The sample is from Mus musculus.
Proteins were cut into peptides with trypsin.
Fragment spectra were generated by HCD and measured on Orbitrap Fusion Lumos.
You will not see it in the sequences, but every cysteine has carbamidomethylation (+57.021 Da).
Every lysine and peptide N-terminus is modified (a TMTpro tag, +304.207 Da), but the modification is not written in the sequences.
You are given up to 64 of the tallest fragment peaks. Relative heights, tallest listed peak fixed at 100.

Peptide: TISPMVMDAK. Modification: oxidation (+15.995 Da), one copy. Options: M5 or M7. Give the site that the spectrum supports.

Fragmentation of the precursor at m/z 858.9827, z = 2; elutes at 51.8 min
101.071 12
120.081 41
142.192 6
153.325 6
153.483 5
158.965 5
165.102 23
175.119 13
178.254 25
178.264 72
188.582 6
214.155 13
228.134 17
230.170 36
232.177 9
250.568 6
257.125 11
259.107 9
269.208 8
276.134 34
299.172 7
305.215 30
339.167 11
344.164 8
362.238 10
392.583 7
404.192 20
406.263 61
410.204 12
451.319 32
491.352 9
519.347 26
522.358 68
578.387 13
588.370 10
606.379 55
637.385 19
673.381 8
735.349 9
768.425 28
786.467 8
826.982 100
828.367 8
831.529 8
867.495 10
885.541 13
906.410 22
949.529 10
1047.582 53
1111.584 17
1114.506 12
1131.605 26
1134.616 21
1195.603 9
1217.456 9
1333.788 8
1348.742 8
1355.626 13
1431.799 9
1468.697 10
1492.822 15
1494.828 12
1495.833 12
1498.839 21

The site is M5: TISPM(+15.99)VMDAK. Judged by y4 at 768.425, y5 at 867.495 and b6 at 949.529, the fit is to M5 and not to M7.

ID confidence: firm, 99%
Peak labels: 451.319 y1 +K, 522.358 y2 +A, 637.385 y3 +D, 768.425 y4 +M, 867.495 y5 +V, 1111.584 y7 +PM(+15.99), 406.263 b1 +T, 519.347 b2 +I, 606.379 b3 +S, 949.529 b6 +PM(+15.99)V, 1195.603 b8 +MD, 1047.582 y7-CH4SO, 1134.616 y8-CH4SO, 588.370 b3-H2O, 786.467 b5-CH4SO, 885.541 b6-CH4SO, 1131.605 b8-CH4SO, 491.352 a2, 578.387 a3, 826.982 prec-CH4SO(2+), 344.164 int PM(+15.99)V, 305.215 tag ion